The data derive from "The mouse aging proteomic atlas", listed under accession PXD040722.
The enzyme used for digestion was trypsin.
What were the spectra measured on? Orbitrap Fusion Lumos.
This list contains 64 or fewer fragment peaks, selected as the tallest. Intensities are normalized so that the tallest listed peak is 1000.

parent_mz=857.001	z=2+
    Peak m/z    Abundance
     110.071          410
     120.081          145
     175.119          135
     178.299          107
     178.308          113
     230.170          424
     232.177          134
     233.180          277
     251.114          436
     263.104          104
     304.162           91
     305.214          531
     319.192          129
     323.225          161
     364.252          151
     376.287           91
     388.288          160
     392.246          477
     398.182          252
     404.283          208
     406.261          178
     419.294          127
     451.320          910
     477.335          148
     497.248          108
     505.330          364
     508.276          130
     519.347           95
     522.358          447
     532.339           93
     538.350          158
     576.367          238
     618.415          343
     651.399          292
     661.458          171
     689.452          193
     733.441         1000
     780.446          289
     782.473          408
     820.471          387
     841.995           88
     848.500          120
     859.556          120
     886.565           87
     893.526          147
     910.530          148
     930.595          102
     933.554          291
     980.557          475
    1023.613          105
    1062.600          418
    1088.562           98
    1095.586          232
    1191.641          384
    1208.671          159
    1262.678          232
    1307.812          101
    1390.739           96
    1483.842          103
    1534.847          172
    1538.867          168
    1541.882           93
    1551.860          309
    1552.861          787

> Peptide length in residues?
Number of residues: 10.

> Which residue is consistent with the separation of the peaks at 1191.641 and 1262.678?
The difference is 71.037, which corresponds to alanine (A), residue mass 71.037.

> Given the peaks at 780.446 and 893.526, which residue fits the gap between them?
The interval measures 113.080 and matches leucine or isoleucine (L/I), residue mass 113.084.

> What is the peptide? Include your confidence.
  (+304.21)-SLLN(+0.98)SLEEAK(+304.21) [99%]

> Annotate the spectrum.
733.441 = b(4), 451.320 = y(1), 305.214 = intact tag, 392.246 = b(1), 980.557 = y(6), 522.358 = y(2), 1062.600 = b(7), 820.471 = b(5), 1191.641 = b(8), 505.330 = b(2), 618.415 = b(3), 651.399 = y(3), 933.554 = b(6), 780.446 = y(4), 1262.678 = b(9), 1095.586 = y(7), 1208.671 = y(8), 364.252 = a(1), 477.335 = a(2), 893.526 = y(5)

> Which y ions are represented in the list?
y1, y2, y3, y4, y5, y6, y7 and y8.

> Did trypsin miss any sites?
No, none.